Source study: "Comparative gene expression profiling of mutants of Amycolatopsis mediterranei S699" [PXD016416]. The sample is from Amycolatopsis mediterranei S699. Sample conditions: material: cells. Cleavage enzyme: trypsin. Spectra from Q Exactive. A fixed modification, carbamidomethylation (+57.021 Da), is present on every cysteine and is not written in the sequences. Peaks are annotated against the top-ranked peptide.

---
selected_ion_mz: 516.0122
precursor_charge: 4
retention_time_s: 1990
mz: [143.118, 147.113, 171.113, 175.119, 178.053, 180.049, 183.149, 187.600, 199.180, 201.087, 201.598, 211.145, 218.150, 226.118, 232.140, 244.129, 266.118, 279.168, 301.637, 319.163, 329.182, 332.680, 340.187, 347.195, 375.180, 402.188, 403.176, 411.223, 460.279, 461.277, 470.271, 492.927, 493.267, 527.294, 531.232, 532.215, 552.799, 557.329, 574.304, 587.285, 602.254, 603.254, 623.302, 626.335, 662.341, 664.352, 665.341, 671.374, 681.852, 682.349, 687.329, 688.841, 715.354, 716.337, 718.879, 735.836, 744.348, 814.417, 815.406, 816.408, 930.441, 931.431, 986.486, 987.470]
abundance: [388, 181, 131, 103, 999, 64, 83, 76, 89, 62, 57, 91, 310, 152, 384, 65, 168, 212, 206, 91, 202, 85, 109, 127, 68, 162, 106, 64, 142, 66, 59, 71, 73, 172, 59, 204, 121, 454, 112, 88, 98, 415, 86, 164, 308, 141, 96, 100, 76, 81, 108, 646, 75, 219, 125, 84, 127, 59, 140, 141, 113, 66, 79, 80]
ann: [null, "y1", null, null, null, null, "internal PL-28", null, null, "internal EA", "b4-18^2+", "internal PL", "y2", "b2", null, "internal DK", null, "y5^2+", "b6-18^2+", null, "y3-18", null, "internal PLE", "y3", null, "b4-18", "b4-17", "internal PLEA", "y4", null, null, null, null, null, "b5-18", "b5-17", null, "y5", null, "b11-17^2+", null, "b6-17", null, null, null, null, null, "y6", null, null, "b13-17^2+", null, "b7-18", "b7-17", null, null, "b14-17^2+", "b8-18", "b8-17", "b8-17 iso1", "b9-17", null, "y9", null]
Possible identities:
- QPGHEALVDKDAENPLEAK 0.90
Chemical formula: C88H141N25O32
Monoisotopic mass: 2060.0174 Da
Precursor mass error: +1.1 ppm
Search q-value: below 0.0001
Source protein: Succinate--CoA ligase [ADP-forming] subunit beta (sucC, A0A9R0NRH5)
Location: 218-236
Protein's organism: Amycolatopsis mediterranei
Precursor neutral mass: 2060.020 Da
Stretches of unproven order: Q1-P2, G3-K10, D11-E13